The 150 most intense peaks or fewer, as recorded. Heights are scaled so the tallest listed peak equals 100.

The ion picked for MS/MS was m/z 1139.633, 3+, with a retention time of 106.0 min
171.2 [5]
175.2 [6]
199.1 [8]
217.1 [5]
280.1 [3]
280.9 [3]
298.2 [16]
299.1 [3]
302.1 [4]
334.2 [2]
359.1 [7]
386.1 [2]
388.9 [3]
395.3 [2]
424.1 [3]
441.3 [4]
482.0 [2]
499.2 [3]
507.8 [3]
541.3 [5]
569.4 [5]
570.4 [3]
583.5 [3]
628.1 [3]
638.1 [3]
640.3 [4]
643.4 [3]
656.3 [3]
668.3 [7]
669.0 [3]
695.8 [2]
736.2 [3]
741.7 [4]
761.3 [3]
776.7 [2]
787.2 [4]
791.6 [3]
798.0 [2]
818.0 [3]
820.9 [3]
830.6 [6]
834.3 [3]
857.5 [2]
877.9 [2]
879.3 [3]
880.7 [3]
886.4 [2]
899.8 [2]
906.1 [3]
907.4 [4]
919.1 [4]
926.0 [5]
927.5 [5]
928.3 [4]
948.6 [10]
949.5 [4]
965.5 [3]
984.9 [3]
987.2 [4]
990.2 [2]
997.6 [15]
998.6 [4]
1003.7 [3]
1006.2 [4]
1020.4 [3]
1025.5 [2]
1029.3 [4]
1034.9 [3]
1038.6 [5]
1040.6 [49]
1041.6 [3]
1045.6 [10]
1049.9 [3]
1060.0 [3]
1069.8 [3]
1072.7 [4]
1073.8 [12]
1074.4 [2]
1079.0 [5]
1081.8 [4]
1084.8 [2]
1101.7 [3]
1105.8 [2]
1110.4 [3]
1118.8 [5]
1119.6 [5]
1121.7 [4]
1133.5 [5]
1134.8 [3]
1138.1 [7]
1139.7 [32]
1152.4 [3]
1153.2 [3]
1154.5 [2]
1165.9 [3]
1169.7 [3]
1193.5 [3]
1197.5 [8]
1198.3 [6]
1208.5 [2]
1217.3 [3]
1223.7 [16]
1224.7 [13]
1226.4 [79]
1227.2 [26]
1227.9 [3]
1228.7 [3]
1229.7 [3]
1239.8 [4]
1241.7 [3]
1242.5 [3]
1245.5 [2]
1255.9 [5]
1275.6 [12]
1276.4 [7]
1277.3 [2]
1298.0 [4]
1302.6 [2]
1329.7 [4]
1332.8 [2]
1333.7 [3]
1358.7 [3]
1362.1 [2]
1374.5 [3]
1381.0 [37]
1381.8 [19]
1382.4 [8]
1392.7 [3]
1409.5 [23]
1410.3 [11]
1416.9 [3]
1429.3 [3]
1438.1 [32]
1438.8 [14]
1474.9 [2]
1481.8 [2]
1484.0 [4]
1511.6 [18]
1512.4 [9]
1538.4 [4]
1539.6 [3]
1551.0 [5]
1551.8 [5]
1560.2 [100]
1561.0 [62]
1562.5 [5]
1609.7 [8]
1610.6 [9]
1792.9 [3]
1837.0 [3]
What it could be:
1) TPVPFGGPLVGGTFPRPGTPFIPEPLSGLELLR as its M+1 isotope (0.85)
Modified residues: none
Chemical formula: C162H251N39O42
Calculated monoisotopic mass: 3414.8704 Da
Taxon: Homo sapiens
Measured neutral mass: 3415.877 Da (M+1 peak)
Stretches of unproven order: T1-P2, P8-L9, G11-I22, P23-E24, P25-G28, L29-L32
What each peak is: y1 175.2, b2 199.1, b3 298.2, b4 395.3, y5 643.4, b7 656.3, b10 965.5, y9 997.6, y9 iso1 998.6, b21²⁺ or y30³⁺ 1040.6, y11 1223.7, y11 iso1 1224.7, y23²⁺ 1226.4, y24²⁺ 1275.6, y26²⁺ 1381.0, y27²⁺ 1409.5, y28²⁺ 1438.1, y29²⁺ 1511.6, y30²⁺ 1560.2, y31²⁺ 1609.7

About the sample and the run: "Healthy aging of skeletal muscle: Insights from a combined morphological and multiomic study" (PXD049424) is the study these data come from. Organism of origin: Homo sapiens. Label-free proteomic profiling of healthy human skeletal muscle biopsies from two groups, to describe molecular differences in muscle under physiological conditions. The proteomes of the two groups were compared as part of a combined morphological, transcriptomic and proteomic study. Sample details: material: skeletal muscle biopsy; clinical group: healthy (no neuromuscular disorder); extract: whole tissue protein lysate, tryptic digest. The proteins underwent trypsin digestion. Acquired on Orbitrap Fusion Lumos with HCD. Fragments were measured at unit resolution, so match them within 0.5 m/z.